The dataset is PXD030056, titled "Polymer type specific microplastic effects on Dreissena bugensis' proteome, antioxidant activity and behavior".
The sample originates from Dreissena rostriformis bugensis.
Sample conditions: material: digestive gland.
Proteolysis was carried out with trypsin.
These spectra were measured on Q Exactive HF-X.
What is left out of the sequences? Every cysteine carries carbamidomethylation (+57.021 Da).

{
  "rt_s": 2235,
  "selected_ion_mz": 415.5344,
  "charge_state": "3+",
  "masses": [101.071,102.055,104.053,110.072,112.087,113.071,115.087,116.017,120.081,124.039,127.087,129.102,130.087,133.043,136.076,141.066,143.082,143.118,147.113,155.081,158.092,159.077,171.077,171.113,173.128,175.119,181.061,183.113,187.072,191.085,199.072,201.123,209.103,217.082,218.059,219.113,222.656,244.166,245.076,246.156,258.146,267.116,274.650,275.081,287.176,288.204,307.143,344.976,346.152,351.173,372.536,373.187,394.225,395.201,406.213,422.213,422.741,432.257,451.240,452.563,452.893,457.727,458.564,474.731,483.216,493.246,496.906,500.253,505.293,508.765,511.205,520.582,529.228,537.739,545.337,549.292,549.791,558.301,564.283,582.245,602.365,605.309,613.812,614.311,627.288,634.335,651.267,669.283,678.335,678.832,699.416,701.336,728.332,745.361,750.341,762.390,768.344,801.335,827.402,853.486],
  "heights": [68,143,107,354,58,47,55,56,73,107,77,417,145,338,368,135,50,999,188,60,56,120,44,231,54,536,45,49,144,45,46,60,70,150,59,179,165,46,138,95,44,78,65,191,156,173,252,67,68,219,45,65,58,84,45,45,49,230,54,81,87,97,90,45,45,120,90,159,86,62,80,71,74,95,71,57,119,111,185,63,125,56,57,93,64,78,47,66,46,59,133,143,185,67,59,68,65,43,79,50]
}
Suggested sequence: GLCGGVHASVCK
Confidence: 0.99
PTMs: only the fixed ones; Elemental formula: C50H85N17O16S2; Calculated mass: 1243.5802 Da; Backbone bonds with an ion: 8 of 11; From protein: ATP synthase subunit gamma (DPMN_016351, A0A9D4N9K0); Neutral mass: 1243.581 Da; Order taken from the database: G1-L2, G4-V6
Explained peaks: [(110.072, "Imm-H"), (129.102, "y1-H2O"), (130.087, "y1-NH3"), (133.043, "Imm-C(cam)"), (143.118, "a2"), (147.113, "y1"), (171.113, "b2"), (258.146, "int ASV"), (275.081, "int CGG"), (307.143, "y2"), (351.173, "y6(2+)"), (395.201, "int VHAS"), (406.213, "y3"), (457.727, "y9(2+)"), (493.246, "y4"), (529.228, "y10-NH3(2+)"), (537.739, "y10(2+)"), (564.283, "y5"), (701.336, "y6")]